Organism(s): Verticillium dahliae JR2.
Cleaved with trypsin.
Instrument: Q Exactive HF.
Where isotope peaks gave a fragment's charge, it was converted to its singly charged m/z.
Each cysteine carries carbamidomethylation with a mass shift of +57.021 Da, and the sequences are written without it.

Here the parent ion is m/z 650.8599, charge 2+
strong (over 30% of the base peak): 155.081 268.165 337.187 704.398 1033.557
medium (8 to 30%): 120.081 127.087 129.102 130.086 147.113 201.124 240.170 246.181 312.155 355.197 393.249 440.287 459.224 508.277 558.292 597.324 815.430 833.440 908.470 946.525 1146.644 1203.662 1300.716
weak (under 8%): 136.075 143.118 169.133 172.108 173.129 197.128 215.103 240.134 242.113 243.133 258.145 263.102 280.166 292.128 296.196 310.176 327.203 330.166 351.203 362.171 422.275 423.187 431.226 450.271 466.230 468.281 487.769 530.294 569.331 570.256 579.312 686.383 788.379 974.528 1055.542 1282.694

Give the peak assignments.
147.113 [y1 +K] | 246.181 [y2 +V] | 393.249 [y3 +F] | 508.277 [y4 +D] | 704.398 [y6 +PV] | 833.440 [y7 +E] | 946.525 [y8 +L] | 1033.557 [y9 +S] | 1146.644 [y10 +L] | 1203.662 [y11 +G] | 155.081 [b2 +PG] | 268.165 [b3 +L] | 355.197 [b4 +S] | 468.281 [b5 +L] | 597.324 [b6 +E] | 908.470 [b9 +PVD] | 1055.542 [b10 +F] | 129.102 [y1-H2O] | 130.086 [y1-NH3] | 686.383 [y6-H2O] | 815.430 [y7-H2O] | 337.187 [b4-H2O] | 450.271 [b5-H2O] | 579.312 [b6-H2O] | 127.087 [a2] | 240.170 [a3] | 327.203 [a4] | 440.287 [a5] | 569.331 [a6] | 1300.716 [precursor] | 169.133 [int(PV-CO)] | 173.129 [int(LS-CO)] | 197.128 [int(PV)] | 201.124 [int(LS)] | 215.103 [int(VD)] | 240.134 [int(GLS-H2O)] | 243.133 [int(LE)] | 258.145 [int(GLS)] | 263.102 [int(DF)] | 312.155 [int(PVD)] | 330.166 [int(SLE)] | 362.171 [int(VDF)] | 459.224 [int(PVDF)] | 558.292 [int(PVDFV)] | 120.081 [immonium F]

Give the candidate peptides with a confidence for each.
PGLSLEPVDFVK
Posterior probability: 0.99